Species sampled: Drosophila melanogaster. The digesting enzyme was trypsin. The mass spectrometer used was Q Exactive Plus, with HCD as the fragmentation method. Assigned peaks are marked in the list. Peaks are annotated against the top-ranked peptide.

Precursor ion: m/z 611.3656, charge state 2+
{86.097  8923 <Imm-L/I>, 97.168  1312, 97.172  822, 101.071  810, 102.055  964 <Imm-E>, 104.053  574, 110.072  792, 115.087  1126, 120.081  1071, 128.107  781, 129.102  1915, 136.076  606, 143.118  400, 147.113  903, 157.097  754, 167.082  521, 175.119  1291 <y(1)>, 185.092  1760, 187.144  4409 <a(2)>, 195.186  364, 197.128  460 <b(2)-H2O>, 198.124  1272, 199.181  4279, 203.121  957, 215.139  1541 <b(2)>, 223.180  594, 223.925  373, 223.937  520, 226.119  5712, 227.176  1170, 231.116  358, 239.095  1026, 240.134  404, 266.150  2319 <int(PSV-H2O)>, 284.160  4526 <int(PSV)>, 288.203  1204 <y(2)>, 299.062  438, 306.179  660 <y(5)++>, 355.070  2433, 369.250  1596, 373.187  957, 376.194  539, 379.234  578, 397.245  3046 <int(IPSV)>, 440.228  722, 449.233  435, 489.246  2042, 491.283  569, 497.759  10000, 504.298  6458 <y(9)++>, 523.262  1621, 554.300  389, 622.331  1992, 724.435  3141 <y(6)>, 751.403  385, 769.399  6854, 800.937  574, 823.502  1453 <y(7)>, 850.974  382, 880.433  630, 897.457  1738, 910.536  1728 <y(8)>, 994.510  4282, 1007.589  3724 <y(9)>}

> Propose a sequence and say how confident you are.
TIPSVLPPELR, firm
Probable co-eluting peptide: ILPQFVFNSR, 2+, precursor 610.84. Ions: b(2) 227.176, y(3) 376.194, y(4) 523.262, y(5) 622.331, y(6) 769.399, y(7) 897.457, y(8) 994.510